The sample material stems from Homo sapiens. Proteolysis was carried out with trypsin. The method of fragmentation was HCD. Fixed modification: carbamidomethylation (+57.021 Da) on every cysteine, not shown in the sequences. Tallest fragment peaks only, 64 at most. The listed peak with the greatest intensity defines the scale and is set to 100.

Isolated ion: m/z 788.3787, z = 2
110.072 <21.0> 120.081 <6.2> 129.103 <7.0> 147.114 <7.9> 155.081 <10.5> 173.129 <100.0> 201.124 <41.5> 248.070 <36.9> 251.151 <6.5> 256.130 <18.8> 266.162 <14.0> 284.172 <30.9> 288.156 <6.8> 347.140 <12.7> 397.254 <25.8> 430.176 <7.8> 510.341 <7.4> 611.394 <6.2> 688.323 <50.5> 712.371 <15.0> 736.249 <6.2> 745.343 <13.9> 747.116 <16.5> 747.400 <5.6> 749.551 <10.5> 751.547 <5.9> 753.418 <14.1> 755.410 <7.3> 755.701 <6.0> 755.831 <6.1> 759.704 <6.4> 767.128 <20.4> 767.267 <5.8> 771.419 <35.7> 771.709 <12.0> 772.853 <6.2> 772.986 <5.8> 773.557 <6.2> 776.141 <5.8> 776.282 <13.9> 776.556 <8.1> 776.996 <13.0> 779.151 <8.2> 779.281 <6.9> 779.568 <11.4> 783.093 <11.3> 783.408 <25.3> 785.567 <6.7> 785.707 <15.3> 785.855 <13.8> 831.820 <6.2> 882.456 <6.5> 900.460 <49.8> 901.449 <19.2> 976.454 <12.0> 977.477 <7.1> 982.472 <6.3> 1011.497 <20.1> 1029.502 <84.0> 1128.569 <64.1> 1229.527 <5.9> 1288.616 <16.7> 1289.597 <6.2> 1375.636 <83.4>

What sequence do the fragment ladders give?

The precursor has m/z 788.3787 and charge 2+, which gives a neutral mass of 1574.743 Da.

y-ion ladder, read starting at the C-terminus, from H2O plus a proton (19.018):
y1 147.114: +128.096 = K
y2 284.172: +137.058 = H
y3 397.254: +113.082 = L/I
y4 510.341: +113.087 = L/I
y5 611.394: +101.053 = T
y6 771.419: +160.025 = C(+57.02)
y7 900.460: +129.041 = E
y8 1029.502: +129.042 = E
y9 1128.569: +99.067 = V
y10 1288.616: +160.047 = C(+57.02)
y11 1375.636: +87.020 = S
Delta mass, final y ion to intact peptide (MH+): 200.11 = a gap consistent with L/I + S, or T + V

Series: b; read from: N-terminus; start: a proton (1.007):
b2 201.124: +200.117 = a gap consistent with L/I + S, or T + V
b3 288.156: +87.032 = S

Result: {200.117}SCVEECTLLHK, incomplete where a mass is shown. Mass does not tell L from I, so L stands for either.

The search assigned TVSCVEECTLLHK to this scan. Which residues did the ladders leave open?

200.117: TV, 200.116 by calculation
The whole peptide comes to 1574.743 Da, against 1574.743 measured.

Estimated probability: 0.99
Assigned peaks:
147.114 → y1
284.172 → y2
397.254 → y3
510.341 → y4
611.394 → y5
771.419 → y6
900.460 → y7
1029.502 → y8
1128.569 → y9
1288.616 → y10
1375.636 → y11
688.323 → y11 2+
201.124 → b2
288.156 → b3
129.103 → y1-H2O
266.162 → y2-H2O
882.456 → y7-H2O
1011.497 → y8-H2O
430.176 → b4-H2O
173.129 → a2
248.070 → int SC
251.151 → int LH
347.140 → int VSC
110.072 → imm(H)